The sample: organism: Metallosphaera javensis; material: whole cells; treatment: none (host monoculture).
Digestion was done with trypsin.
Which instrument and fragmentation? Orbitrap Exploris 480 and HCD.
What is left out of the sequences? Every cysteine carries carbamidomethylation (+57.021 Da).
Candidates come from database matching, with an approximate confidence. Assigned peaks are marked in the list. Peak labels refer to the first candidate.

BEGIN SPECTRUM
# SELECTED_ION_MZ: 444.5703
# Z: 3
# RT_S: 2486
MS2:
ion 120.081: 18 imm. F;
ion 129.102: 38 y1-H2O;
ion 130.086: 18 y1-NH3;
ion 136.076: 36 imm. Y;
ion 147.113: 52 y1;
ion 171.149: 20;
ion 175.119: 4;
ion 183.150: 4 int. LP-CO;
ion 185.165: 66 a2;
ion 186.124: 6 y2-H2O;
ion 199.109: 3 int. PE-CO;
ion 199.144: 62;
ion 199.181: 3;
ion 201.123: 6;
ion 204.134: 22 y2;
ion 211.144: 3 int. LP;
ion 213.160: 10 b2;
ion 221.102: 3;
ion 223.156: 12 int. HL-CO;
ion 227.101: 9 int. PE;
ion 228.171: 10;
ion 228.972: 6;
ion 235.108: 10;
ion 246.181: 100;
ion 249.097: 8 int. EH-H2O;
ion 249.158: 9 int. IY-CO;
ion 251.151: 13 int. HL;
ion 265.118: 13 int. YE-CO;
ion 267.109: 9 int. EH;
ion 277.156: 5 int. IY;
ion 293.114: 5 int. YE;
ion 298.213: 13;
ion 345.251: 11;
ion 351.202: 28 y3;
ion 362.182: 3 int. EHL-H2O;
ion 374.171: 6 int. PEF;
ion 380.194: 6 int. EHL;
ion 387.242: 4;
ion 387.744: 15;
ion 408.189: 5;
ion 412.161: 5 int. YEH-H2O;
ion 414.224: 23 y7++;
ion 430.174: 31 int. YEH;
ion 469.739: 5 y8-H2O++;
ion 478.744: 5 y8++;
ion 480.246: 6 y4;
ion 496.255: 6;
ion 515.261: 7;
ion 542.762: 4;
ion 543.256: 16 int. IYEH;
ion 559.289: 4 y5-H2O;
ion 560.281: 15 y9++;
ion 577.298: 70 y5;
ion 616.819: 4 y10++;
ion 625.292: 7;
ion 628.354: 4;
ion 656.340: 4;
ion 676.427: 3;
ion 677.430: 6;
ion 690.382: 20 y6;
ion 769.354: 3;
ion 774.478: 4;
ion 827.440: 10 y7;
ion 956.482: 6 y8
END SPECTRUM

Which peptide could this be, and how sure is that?
VIYEHLPEFGK
How sure: high, 99%

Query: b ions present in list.
b2.

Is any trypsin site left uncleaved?
No site was missed.

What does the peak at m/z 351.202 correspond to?
That's y3 at m/z 351.202, in other words the last 3 residues (FGK), charge 1+.